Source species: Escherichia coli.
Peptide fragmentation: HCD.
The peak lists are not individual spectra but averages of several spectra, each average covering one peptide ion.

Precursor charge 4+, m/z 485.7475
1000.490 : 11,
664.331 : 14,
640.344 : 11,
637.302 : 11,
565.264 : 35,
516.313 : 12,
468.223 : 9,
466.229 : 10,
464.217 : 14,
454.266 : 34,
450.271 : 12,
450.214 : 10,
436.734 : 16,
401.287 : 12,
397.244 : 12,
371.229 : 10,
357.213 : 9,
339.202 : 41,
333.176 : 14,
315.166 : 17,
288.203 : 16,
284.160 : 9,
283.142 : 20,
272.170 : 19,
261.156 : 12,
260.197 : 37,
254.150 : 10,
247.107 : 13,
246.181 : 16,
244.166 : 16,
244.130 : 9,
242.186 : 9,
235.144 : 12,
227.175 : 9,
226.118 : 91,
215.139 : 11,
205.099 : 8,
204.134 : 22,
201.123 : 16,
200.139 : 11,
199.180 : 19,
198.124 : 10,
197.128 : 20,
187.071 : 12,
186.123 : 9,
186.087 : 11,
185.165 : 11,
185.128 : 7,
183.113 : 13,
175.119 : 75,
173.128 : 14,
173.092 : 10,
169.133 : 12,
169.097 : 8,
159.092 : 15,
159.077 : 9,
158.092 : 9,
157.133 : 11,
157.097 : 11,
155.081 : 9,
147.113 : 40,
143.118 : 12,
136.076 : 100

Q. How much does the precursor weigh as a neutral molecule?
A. 1938.961 Da, found by subtracting 1.00728 from the m/z and multiplying the difference by 4.

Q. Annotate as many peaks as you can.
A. 147.113 (y1+ +K), 204.134 (y2+ +G), 333.176 (y3+ +E), 464.217 (y4+ +M), 565.264 (y5+ +T), 664.331 (y6+ +V), 201.123 (b2+ +VT), 371.229 (b4+ +AV), 1000.490 (b10+), 186.123 (y2-H2O+), 315.166 (y3-H2O+), 183.113 (b2-H2O+), 254.150 (b3-H2O+), 173.128 (a2+), 244.166 (a3+), 136.076 (imm Y)

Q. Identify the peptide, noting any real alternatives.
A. VTAVEAKEDGIYVTMEGK
Est. probability: 0.99